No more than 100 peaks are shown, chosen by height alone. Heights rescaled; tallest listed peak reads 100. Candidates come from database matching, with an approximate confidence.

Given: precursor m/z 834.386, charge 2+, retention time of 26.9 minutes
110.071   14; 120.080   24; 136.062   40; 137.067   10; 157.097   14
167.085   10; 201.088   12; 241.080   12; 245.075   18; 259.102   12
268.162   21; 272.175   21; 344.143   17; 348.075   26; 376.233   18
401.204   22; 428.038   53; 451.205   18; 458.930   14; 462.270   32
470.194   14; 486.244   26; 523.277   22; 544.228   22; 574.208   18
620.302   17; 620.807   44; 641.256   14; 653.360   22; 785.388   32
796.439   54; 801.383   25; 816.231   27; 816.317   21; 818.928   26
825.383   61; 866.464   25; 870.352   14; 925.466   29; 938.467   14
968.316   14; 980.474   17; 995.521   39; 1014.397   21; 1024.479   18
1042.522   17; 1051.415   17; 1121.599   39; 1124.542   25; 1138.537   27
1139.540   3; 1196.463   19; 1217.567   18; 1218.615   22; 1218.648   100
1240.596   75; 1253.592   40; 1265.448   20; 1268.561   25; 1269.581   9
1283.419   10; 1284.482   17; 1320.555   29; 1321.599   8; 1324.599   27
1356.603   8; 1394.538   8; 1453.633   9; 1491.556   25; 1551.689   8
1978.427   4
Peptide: VDEAEEEETITFAGK [70%]
Interpreted peaks: 825.383 is precursor-H2O++, 1253.592 is y11, 995.521 is y9, 866.464 is y8, 1124.542 is y10, 120.080 is immonium F, 523.277 is y5, 544.228 is b5, 1014.397 is b9-H2O, 344.143 is b3, 1551.689 is y14-NH3

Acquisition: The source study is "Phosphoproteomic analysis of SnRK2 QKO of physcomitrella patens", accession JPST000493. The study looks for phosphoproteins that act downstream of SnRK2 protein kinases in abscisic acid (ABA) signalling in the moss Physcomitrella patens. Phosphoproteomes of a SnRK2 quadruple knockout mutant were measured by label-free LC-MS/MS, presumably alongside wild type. The sample: organism: Physcomitrella patens. Protease: trypsin. Mass spectrometer used: TripleTOF 5600.